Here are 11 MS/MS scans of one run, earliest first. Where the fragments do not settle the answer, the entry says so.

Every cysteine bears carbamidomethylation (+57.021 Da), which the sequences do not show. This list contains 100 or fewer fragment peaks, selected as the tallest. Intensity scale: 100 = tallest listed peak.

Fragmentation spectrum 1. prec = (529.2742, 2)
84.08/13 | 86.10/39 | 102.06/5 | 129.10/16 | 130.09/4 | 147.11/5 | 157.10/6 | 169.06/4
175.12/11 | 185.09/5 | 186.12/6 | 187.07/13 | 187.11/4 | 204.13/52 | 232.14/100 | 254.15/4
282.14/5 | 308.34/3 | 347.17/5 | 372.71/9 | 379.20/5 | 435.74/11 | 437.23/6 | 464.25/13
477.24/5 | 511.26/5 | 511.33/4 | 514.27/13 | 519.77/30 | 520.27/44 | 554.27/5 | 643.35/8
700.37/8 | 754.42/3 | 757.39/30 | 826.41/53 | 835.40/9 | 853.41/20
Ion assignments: 84.08 = imm(K-NH3), 86.10 = imm(L/I), 102.06 = a1, 129.10 = y1-H2O, 130.09 = y1-NH3, 147.11 = y1, 169.06 = b2-H2O, 186.12 = y2-H2O, 187.07 = b2, 187.11 = y2-NH3, 204.13 = y2, 282.14 = b3-H2O, 379.20 = y8^2+, 435.74 = y9^2+, 464.25 = y10^2+, 519.77 = p-H2O^2+, 520.27 = p-NH3^2+, 643.35 = y6, 700.37 = y7, 757.39 = y8, 835.40 = b9-H2O, 853.41 = b9
Plausible peptides: {"EGLGGPRADGK isolated at M+1": "high"}

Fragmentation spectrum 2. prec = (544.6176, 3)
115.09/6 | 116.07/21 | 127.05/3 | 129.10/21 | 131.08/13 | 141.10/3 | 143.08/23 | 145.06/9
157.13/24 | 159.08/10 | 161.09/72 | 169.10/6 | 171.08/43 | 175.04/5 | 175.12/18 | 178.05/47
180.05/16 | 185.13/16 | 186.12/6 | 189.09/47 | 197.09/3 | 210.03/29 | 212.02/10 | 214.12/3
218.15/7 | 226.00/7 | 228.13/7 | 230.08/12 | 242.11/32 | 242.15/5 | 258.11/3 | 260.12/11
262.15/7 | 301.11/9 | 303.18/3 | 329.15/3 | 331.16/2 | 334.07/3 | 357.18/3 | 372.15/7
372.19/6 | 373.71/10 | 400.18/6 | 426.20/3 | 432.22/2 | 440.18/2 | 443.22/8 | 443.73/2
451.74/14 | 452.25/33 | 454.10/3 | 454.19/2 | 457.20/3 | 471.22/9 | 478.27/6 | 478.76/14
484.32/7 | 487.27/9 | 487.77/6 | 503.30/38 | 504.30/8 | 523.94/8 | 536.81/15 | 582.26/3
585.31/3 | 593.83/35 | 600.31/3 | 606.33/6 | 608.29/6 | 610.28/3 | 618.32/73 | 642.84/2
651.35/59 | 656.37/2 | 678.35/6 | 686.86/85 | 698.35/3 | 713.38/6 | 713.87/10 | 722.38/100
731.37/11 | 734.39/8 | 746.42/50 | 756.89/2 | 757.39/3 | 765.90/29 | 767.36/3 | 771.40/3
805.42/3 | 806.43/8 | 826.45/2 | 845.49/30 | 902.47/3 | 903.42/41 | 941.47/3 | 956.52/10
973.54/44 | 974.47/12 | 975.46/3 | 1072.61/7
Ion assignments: 115.09 = int(AA-CO), 131.08 = int(SA-CO), 143.08 = int(AA), 159.08 = int(SA), 161.09 = a2, 171.08 = b2-H2O, 175.12 = y1, 186.12 = y3-H2O^2+, 189.09 = b2, 214.12 = int(NV), 228.13 = int(VQ), 230.08 = int(DN), 242.11 = b3-H2O, 258.11 = int(AAD), 260.12 = b3, 301.11 = int(ADN), 329.15 = int(DNV), 331.16 = b4, 372.15 = int(AADN), 373.71 = y7^2+, 400.18 = int(ADNV), 457.20 = int(DNVQ), 478.27 = y9-H2O^2+, 478.76 = y9-NH3^2+, 487.27 = y9^2+, 536.81 = y10^2+, 585.31 = y11-NH3^2+, 593.83 = y11^2+, 600.31 = y6-H2O, 618.32 = y6, 642.84 = y12-NH3^2+, 651.35 = y12^2+, 678.35 = y13-NH3^2+, 686.86 = y13^2+, 713.38 = y14-H2O^2+, 713.87 = y14-NH3^2+, 722.38 = y14^2+, 746.42 = y7, 756.89 = y15-H2O^2+, 757.39 = y15-H2O^2+ M+1, 765.90 = y15^2+, 845.49 = y8, 956.52 = y9-NH3, 973.54 = y9, 1072.61 = y10
Plausible peptides: {"TSAADNVQVKN(+0.98)GGTIR": "high"}

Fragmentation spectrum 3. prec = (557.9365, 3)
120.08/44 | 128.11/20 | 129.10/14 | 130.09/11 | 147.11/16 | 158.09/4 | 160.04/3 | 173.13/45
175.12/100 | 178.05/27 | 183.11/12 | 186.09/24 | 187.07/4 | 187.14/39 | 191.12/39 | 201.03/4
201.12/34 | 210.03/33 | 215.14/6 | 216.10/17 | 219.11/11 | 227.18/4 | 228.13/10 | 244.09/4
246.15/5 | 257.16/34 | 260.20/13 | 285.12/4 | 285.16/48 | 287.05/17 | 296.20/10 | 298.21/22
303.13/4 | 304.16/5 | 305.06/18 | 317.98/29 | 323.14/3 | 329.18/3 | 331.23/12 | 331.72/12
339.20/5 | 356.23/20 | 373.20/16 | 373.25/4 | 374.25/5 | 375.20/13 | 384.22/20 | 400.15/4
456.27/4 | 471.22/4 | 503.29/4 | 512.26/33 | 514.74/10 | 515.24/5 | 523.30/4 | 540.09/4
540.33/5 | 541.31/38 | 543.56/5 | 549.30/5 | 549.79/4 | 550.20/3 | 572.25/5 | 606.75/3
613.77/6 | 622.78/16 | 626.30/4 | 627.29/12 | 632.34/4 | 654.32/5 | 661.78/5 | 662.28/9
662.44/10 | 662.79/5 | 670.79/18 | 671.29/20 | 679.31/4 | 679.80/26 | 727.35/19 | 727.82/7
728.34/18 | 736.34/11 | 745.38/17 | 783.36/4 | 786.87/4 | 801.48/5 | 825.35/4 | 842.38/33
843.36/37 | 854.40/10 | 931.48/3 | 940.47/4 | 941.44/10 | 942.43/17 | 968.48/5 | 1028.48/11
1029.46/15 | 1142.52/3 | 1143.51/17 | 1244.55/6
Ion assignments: 158.09 = y1-NH3, 173.13 = a2, 175.12 = y1, 183.11 = b2-H2O, 201.12 = b2, 285.12 = int(TNS-H2O), 296.20 = b3-H2O, 303.13 = int(TNS), 304.16 = y2, 329.18 = int(TIN), 375.20 = y3, 512.26 = y4, 515.24 = y9^2+, 572.25 = y10^2+, 613.77 = y11-H2O^2+, 622.78 = y11^2+, 627.29 = y5, 670.79 = y12-H2O^2+, 671.29 = y12-NH3^2+, 679.80 = y12^2+, 728.34 = y6, 736.34 = y13^2+, 786.87 = y14^2+, 825.35 = y7-H2O, 843.36 = y7, 942.43 = y8, 1029.46 = y9, 1142.52 = b11-H2O, 1143.51 = y10, 1244.55 = y11
Plausible peptides: {"VTINTNSVDTN(+0.98)HAER": "fairly high", "VTINTN(+0.98)SVDTNHAER": "very low"}

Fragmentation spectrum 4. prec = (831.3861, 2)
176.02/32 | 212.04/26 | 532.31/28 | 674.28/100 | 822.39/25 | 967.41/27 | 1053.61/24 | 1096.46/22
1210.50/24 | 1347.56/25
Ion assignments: 674.28 = y11^2+, 1096.46 = y9, 1210.50 = y10, 1347.56 = y11
Plausible peptides: {"SLIHNESSEQEMTR isolated at M+1": "fairly high"}

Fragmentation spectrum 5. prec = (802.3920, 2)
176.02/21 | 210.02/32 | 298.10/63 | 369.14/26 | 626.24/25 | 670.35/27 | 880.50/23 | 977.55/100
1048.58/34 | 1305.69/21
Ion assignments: 298.10 = b2, 369.14 = b3, 626.24 = b6, 670.35 = y6, 880.50 = y8, 977.55 = y9, 1048.58 = y10, 1305.69 = y13
Plausible peptides: {"CHAADAPPLPPATER isolated at M+1": "fairly high"}

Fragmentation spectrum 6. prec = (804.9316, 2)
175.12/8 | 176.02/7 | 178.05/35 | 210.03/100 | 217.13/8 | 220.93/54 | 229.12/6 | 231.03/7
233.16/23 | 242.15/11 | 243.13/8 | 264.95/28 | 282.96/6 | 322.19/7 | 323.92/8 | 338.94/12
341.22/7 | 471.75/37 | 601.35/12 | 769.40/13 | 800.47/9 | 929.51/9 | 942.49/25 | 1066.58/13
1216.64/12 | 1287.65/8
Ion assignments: 175.12 = y1, 229.12 = b2, 601.35 = y5, 800.47 = y7, 929.51 = y8, 1066.58 = y9
Plausible peptides: {"DLELAHEKAGQQLR isolated at M+1": "fairly high"}

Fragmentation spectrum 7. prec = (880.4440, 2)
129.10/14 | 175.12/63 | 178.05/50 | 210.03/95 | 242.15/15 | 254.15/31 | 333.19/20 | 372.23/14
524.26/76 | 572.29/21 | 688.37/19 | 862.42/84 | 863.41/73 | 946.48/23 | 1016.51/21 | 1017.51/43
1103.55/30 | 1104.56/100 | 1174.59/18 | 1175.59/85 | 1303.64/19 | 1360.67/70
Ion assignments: 129.10 = y1-H2O, 242.15 = b3, 333.19 = y2, 572.29 = y4-NH3, 688.37 = y5, 1016.51 = y8, 1017.51 = y8 M+1, 1103.55 = y9, 1104.56 = y9 M+1, 1174.59 = y10, 1175.59 = y10 M+1
Plausible peptides: {"AGIGTGQASAEQVQQWK isolated at M+1": "fairly high"}

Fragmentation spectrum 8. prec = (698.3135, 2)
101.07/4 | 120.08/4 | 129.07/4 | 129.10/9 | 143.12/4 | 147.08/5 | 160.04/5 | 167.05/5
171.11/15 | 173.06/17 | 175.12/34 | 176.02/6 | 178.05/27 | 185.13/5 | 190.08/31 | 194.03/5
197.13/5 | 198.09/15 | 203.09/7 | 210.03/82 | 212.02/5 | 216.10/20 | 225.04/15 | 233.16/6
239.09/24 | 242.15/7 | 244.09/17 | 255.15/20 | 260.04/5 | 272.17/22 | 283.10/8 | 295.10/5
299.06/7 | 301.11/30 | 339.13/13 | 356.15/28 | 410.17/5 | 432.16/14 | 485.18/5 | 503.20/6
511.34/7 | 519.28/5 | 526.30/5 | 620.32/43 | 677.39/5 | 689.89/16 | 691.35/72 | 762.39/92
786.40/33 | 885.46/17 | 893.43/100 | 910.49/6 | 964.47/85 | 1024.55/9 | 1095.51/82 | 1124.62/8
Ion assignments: 101.07 = imm(Q), 129.07 = int(AG), 143.12 = int(AV-CO), 171.11 = int(AV), 173.06 = b2, 175.12 = y1, 198.09 = int(AGS-H2O), 203.09 = int(MA), 216.10 = int(AGS), 244.09 = int(N(+0.98)Q), 283.10 = b3-H2O, 301.11 = b3, 432.16 = b4, 485.18 = b5-H2O, 503.20 = b5, 620.32 = y6, 691.35 = y7, 762.39 = y8, 893.43 = y9, 964.47 = y10, 1095.51 = y11
Plausible peptides: {"GN(+0.98)QMAMAAGSAVMR": "high"}

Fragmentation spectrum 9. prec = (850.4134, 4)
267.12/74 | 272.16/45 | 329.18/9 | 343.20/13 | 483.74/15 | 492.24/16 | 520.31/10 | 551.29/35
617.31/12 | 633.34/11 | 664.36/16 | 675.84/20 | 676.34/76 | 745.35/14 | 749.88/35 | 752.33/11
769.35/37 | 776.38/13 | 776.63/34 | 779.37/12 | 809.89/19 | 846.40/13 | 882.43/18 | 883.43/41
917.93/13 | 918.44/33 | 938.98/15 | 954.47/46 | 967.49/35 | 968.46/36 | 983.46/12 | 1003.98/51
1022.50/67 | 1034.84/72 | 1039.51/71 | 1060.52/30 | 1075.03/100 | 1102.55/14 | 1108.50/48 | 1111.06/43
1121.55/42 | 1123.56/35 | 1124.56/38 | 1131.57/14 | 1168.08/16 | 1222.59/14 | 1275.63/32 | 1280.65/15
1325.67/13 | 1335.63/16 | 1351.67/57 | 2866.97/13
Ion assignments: 267.12 = a2, 272.16 = int(AVT), 329.18 = int(TNI), 745.35 = y6, 776.38 = y28^4+, 776.63 = y28^4+ M+1, 809.89 = y13^2+, 846.40 = y7, 883.43 = y23^3+, 917.93 = y15^2+, 918.44 = y15^2+ M+1, 968.46 = y16^2+, 1003.98 = y17^2+, 1034.84 = y28^3+, 1060.52 = y18^2+, 1102.55 = y9, 1111.06 = y19^2+, 1351.67 = y24-NH3^2+
Plausible peptides: {"YMPN(+0.98)GNAVTNITLATSESWKDKQTGQQQER isolated at M+2": "very low", "YMPNGNAVTNITLATSESWKDKQTGQQQER isolated at M+3": "very low", "YMPNGNAVTN(+0.98)ITLATSESWKDKQTGQQQER isolated at M+2": "very low", "YMPNGN(+0.98)AVTNITLATSESWKDKQTGQQQER isolated at M+2": "very low"}

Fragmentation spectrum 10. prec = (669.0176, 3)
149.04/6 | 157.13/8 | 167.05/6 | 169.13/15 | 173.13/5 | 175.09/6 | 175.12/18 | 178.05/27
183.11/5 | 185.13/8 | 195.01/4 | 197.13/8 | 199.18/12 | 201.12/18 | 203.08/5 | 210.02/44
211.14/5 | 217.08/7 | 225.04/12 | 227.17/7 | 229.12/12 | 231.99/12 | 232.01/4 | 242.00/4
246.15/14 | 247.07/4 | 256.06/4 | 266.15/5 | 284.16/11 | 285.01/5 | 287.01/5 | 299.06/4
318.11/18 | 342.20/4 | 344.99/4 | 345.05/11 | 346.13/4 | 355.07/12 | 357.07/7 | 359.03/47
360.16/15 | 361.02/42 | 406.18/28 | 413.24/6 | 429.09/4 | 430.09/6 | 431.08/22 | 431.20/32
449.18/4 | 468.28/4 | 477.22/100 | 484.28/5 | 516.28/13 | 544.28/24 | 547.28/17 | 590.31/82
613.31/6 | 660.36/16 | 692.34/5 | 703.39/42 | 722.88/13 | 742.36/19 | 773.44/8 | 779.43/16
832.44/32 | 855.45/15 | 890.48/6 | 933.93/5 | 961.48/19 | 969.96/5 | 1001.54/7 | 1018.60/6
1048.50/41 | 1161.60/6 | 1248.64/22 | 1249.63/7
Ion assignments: 157.13 = int(AL-CO), 175.12 = y1, 185.13 = int(AL), 199.18 = int(LL-CO), 201.12 = a2, 203.08 = int(MA), 217.08 = int(SE), 227.17 = int(LL), 229.12 = b2, 246.15 = y2, 247.07 = int(DM), 318.11 = int(DMA), 360.16 = b3, 406.18 = y3, 413.24 = int(LP(+15.99)VS), 431.20 = b4, 477.22 = y4, 516.28 = a5, 544.28 = b5, 590.31 = y5, 703.39 = y6, 832.44 = y7, 961.48 = y8, 1048.50 = y9, 1161.60 = y10
Plausible peptides: {"LDMALP(+15.99)VSLSEELLACAR isolated at M+1": "medium", "LDM(+15.99)ALPVSLSEELLACAR isolated at M+1": "very low"}

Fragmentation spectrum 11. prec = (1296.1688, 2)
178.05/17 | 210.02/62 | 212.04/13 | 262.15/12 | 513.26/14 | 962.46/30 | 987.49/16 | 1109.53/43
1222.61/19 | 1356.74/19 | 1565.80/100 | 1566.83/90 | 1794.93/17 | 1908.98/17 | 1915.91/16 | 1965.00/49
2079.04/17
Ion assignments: 262.15 = y2, 513.26 = b5, 962.46 = y9, 1109.53 = y10, 1222.61 = y11, 1565.80 = y14, 1965.00 = y18
Plausible peptides: {"VGDIQIGNDLPFVLFGGMNVLESR isolated at M+1": "medium", "VGDIQIGN(+0.98)DLPFVLFGGMNVLESR": "very low"}

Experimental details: The sample derives from Pseudomonas aeruginosa PAO1. Cells lysed by sonication; protein precipitated with ammonium acetate in methanol, reduced, alkylated and digested with trypsin; nanoLC-MS/MS on an EASY-nLC 1000 with a Q Exactive Plus, label-free shotgun proteomics. Recorded for this sample: strain: PAO1; material: cell lysate; medium: iron-starvation medium. Enzymatic digestion was performed using trypsin.